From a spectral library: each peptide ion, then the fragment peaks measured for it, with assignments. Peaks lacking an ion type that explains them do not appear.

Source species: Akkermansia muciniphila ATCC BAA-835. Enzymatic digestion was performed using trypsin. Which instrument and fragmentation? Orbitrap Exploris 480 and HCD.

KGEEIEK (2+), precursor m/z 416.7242
129.102 -- 100 (y1-H2O)
704.342 -- 35 (y6)
408.210 -- 30 (prec-NH3(2+))
147.113 -- 25 (y1)
130.086 -- 19 (y1-NH3)
258.145 -- 6 (y2-H2O)
186.124 -- 5 (b2)
276.155 -- 5 (y2)
102.055 -- 5 (Imm-E)
557.296 -- 4 (b5)
101.108 -- 3 (a1)
297.156 -- 3 (b3-H2O)
Confidence: 90%

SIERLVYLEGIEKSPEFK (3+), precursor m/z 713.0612
136.075 -- 100 (Imm-Y)
129.102 -- 92 (y1-H2O)
861.484 -- 75 (b7)
294.181 -- 57 (y2)
698.420 -- 53 (b6)
1160.631 -- 51 (b10)
864.446 -- 50 (y7)
974.558 -- 47 (b8)
607.310 -- 40 (y5)
1034.553 -- 40 (y9)
1103.609 -- 32 (b9)
520.276 -- 32 (y4)
147.112 -- 32 (y1)
922.494 -- 29 (b16(2+))
517.780 -- 28 (y9(2+))
735.407 -- 28 (y6)
1163.593 -- 23 (y10)
120.081 -- 22 (Imm-F)
102.055 -- 20 (Imm-E)
1402.755 -- 17 (b12)
1273.717 -- 16 (b11)
173.128 -- 16 (a2)
130.086 -- 16 (y1-NH3)
809.446 -- 15 (b14(2+))
Confidence: 90%

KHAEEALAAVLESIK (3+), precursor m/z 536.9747
589.356 -- 100 (y5)
759.462 -- 90 (y7)
666.319 -- 87 (b6)
830.498 -- 78 (y8)
688.424 -- 76 (y6)
779.405 -- 47 (b7)
476.272 -- 36 (y4)
850.441 -- 35 (b8)
921.480 -- 33 (b9)
333.663 -- 27 (b6(2+))
390.206 -- 26 (b7(2+))
425.724 -- 25 (b8(2+))
347.228 -- 22 (y3)
461.243 -- 16 (b9(2+))
129.102 -- 13 (y1-H2O)
648.306 -- 11 (b6-H2O)
143.118 -- 11 (int(AV-CO))
147.113 -- 10 (y1)
157.133 -- 10 (int(AL-CO))
185.128 -- 9 (int(AL))
171.113 -- 9 (int(AV))
115.086 -- 8 (int(AA-CO))
337.199 -- 8 (b3)
143.082 -- 8 (int(AA))
458.264 -- 7 (y4-H2O)
344.717 -- 7 (y6(2+))
1020.551 -- 7 (b10)
312.156 -- 6 (int(LES-H2O))
110.071 -- 6 (Imm-H)
638.328 -- 6 (a6)
243.135 -- 6 (int(LE))
466.241 -- 6 (b4)
751.410 -- 5 (a7)
324.659 -- 5 (b6-H2O(2+))
330.168 -- 5 (int(LES))
266.163 -- 5 (b2)
260.197 -- 5 (y2)
242.150 -- 5 (int(AAV))
761.390 -- 5 (b7-H2O)
577.274 -- 5 (b5-H2O)
Confidence: 90%

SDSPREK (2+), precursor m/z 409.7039
616.338 -- 100 (y5)
308.674 -- 87 (y5(2+))
129.102 -- 80 (y1-H2O)
529.310 -- 79 (y4)
400.697 -- 47 (prec-H2O(2+))
203.066 -- 47 (b2)
366.192 -- 30 (y6(2+))
731.362 -- 24 (y6)
147.113 -- 24 (y1)
175.072 -- 20 (a2)
Confidence: 95%